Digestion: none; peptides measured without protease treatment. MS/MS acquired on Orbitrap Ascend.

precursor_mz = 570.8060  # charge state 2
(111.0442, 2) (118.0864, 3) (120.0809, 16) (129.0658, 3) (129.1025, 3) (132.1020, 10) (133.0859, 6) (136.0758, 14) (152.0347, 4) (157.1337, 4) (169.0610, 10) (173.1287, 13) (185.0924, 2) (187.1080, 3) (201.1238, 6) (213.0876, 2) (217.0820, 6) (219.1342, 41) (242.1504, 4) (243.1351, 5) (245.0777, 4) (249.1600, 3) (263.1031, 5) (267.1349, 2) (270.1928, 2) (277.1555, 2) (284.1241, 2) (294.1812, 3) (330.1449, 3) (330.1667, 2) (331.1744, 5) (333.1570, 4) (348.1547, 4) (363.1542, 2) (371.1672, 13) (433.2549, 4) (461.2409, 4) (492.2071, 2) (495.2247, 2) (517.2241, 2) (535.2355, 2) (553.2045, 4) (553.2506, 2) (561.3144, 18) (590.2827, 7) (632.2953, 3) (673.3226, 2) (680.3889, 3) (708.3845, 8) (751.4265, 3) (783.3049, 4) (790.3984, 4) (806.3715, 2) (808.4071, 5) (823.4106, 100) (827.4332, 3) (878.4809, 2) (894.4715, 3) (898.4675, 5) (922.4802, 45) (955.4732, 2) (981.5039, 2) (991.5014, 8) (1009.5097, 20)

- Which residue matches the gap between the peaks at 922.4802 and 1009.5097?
  Observed 87.0295, residue mass 87.0320, matched to serine (S).

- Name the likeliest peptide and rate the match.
  RLYQFDVSL
Certainty: almost certain, 99%

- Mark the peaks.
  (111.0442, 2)[?] (118.0864, 3)[?] (120.0809, 16)[immonium F] (129.0658, 3)[?] (129.1025, 3)[?] (132.1020, 10)[y1] (133.0859, 6)[?] (136.0758, 14)[immonium Y] (152.0347, 4)[?] (157.1337, 4)[?] (169.0610, 10)[?] (173.1287, 13)[?] (185.0924, 2)[?] (187.1080, 3)[internal-VS] (201.1238, 6)[y2-H2O] (213.0876, 2)[?] (217.0820, 6)[?] (219.1342, 41)[y2] (242.1504, 4)[?] (243.1351, 5)[?] (245.0777, 4)[?] (249.1600, 3)[internal-LY-CO] (263.1031, 5)[internal-FD] (267.1349, 2)[?] (270.1928, 2)[b2] (277.1555, 2)[internal-LY] (284.1241, 2)[?] (294.1812, 3)[?] (330.1449, 3)[?] (330.1667, 2)[?] (331.1744, 5)[?] (333.1570, 4)[?] (348.1547, 4)[?] (363.1542, 2)[?] (371.1672, 13)[?] (433.2549, 4)[b3] (461.2409, 4)[?] (492.2071, 2)[?] (495.2247, 2)[?] (517.2241, 2)[?] (535.2355, 2)[?] (553.2045, 4)[?] (553.2506, 2)[?] (561.3144, 18)[b4] (590.2827, 7)[?] (632.2953, 3)[?] (673.3226, 2)[?] (680.3889, 3)[a5] (708.3845, 8)[b5] (751.4265, 3)[?] (783.3049, 4)[?] (790.3984, 4)[?] (806.3715, 2)[?] (808.4071, 5)[?] (823.4106, 100)[b6] (827.4332, 3)[?] (878.4809, 2)[?] (894.4715, 3)[?] (898.4675, 5)[?] (922.4802, 45)[b7] (955.4732, 2)[?] (981.5039, 2)[?] (991.5014, 8)[b8-H2O] (1009.5097, 20)[b8]

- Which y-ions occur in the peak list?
  y1 and y2.

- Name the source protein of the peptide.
  Protein BNIP5 (BNIP5, P0C671), residues 599 to 607.

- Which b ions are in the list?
  b2, b3, b4, b5, b6, b7 and b8.

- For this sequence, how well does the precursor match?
  We calculate m/z 570.8060, so the error is -0.1 ppm.